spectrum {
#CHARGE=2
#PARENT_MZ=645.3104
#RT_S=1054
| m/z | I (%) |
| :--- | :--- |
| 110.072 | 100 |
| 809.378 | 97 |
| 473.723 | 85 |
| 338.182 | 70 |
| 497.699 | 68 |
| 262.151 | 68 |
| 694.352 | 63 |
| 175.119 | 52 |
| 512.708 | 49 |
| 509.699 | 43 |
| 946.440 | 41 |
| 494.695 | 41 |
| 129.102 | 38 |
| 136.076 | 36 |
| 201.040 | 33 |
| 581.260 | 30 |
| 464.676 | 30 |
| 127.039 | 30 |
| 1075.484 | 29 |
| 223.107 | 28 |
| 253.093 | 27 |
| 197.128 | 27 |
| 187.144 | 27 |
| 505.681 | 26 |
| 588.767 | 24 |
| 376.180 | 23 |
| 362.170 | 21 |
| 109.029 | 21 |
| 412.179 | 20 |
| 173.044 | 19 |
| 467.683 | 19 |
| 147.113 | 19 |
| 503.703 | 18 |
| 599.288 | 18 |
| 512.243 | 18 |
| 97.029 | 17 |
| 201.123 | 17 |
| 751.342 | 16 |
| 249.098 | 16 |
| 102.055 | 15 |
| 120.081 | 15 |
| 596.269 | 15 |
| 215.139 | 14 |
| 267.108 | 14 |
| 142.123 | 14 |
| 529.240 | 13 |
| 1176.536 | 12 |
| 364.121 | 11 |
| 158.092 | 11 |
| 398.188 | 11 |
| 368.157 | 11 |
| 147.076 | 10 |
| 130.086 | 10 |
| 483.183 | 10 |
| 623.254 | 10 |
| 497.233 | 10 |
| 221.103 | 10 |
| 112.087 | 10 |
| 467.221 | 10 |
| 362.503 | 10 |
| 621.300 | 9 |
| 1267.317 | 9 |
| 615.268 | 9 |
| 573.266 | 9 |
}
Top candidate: ITEHDINEYR
ID confidence: 99%
Modifications: none
Mass error: +1.1 ppm
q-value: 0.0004
Source protein: Coatomer subunit beta, putative (PF3D7_1429800, Q8ILG6)
Interpreted peaks: imm. H = 110.072, y6 = 809.378, y7(2+) = 473.723, y2 = 338.182, y5 = 694.352, y1 = 175.119, y7 = 946.440, imm. Y = 136.076, y8 = 1075.484, internal-HD = 253.093, b2-H2O = 197.128, a2 = 187.144, y9(2+) = 588.767, internal-EH-H2O = 249.098, imm. E = 102.055, b5 = 596.269, b2 = 215.139, internal-EH = 267.108, y8-H2O(2+) = 529.240, y9 = 1176.536, y1-NH3 = 158.092, internal-TEH = 368.157, internal-TEHD = 483.183, imm. R-NH3 = 112.087, y3 = 467.221

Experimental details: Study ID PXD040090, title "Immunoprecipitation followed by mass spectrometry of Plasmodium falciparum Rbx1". The biological material was derived from Plasmodium falciparum 3D7. Sample conditions: treatment: Myc-Trap immunoprecipitation; extract: anti-Myc immunoprecipitate eluate. The sample was digested using trypsin. Fragmentation: HCD; instrument: Q Exactive HF.